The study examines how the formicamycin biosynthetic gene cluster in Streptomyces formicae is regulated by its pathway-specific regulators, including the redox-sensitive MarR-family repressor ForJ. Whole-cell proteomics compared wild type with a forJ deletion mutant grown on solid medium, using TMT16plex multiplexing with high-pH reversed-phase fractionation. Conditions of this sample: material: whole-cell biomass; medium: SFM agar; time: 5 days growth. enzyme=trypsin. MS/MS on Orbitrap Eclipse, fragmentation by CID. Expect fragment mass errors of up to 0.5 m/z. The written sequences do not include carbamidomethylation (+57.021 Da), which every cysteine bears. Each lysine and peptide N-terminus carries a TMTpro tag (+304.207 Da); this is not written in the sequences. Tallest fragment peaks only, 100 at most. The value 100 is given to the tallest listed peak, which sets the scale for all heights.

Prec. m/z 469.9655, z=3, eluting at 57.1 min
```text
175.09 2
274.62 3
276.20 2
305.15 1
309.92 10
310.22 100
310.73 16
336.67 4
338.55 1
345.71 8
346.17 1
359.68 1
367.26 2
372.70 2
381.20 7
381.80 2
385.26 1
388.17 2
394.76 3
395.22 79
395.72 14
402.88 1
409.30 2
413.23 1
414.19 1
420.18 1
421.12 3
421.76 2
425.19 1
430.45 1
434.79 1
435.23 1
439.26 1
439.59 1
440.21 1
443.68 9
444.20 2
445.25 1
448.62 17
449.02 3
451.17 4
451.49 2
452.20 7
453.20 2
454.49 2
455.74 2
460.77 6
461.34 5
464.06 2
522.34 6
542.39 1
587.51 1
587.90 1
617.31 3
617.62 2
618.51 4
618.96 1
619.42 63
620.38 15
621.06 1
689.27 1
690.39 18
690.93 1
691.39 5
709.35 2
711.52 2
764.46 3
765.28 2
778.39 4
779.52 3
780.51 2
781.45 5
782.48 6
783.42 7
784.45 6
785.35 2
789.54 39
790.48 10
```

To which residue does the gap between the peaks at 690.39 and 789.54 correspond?
Spacing 99.15 -> valine (V), residue mass 99.07.

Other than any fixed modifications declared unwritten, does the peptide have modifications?
Negative.

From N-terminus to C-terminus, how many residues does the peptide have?
Length: 8 residues.

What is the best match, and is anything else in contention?
GITNVPAK
How sure: 95%
Could also be: n/a

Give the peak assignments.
{"y3^2+": 310.22, "b4^2+": 345.71, "b5^2+": 395.22, "b6^2+": 443.68, "y2": 522.34, "y3": 619.42, "y3 13C": 620.38, "b4": 690.39, "b5": 789.54, "b5 13C": 790.48}

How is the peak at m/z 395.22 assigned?
It is b5^2+ at m/z 395.22: the first 5 residues (GITNV), charge 2+.

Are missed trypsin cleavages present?
None.